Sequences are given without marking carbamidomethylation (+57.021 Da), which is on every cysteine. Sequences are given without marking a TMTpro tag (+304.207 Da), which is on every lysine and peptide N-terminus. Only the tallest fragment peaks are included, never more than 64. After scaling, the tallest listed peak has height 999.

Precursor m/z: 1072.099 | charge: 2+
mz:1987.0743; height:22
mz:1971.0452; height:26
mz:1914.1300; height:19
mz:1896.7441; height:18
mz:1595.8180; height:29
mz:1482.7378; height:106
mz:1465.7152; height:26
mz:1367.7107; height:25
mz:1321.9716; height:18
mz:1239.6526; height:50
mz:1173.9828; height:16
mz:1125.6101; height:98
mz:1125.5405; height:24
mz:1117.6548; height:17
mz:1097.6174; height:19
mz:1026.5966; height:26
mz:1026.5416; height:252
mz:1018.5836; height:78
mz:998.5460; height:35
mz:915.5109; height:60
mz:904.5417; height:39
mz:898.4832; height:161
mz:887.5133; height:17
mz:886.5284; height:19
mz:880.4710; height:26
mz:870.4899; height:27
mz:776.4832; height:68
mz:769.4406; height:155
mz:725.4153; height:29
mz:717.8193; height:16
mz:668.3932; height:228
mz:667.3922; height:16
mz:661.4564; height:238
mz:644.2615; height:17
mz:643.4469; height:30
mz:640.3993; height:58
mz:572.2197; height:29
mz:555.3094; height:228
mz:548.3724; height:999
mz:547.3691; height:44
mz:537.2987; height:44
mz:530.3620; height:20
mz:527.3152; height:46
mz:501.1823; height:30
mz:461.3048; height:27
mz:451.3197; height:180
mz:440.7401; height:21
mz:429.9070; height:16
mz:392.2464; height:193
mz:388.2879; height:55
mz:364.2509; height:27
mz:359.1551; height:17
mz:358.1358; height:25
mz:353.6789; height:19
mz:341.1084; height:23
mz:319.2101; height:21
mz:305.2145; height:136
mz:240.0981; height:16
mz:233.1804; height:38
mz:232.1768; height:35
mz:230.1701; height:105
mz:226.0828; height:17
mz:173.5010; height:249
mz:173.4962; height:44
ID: SYLTEQVNQDLPK
Match probability: 99%
Modifications: only the fixed ones
Elemental formula: C83[13C]14H157N19[15N]4O30
Peak assignments:
- 451.3197: y1
- 548.3724: y2
- 661.4564: y3
- 776.4832: y4
- 904.5417: y5
- 1018.5836: y6
- 1117.6548: y7
- 392.2464: b1
- 555.3094: b2
- 668.3932: b3
- 769.4406: b4
- 898.4832: b5
- 1026.5416: b6
- 1125.6101: b7
- 1239.6526: b8
- 1367.7107: b9
- 1482.7378: b10
- 1595.8180: b11
- 530.3620: y2-H2O
- 643.4469: y3-H2O
- 886.5284: y5-H2O
- 887.5133: y5-NH3
- 537.2987: b2-H2O
- 880.4710: b5-H2O
- 1465.7152: b10-NH3
- 364.2509: a1
- 527.3152: a2
- 640.3993: a3
- 870.4899: a5
- 998.5460: a6
- 1097.6174: a7
- 358.1358: internal NQD
- 359.1551: internal TEQ
- 305.2145: cleaved tag

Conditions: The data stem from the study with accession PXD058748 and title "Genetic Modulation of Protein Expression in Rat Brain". In terms of species, the sample is from Rattus norvegicus. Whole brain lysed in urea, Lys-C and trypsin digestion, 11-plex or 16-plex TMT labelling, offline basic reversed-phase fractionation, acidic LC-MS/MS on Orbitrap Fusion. For digestion, trypsin was used. Mass spectrometer: Orbitrap Fusion. Fragmentation method: HCD.